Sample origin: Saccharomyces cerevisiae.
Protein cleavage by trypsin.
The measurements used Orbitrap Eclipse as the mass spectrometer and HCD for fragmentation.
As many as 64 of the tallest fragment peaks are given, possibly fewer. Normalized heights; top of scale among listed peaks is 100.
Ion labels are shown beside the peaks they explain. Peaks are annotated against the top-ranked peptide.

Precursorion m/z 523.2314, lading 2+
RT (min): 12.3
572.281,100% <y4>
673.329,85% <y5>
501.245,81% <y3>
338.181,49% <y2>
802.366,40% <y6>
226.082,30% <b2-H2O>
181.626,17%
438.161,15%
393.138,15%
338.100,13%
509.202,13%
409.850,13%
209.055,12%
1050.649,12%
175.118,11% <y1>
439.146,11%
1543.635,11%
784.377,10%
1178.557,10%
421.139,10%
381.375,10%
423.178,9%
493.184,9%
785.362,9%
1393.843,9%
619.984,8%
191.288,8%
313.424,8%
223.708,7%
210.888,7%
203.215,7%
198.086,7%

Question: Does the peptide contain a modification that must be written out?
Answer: Nope.

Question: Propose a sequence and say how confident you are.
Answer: ENETAYYR
Est. probability: 99%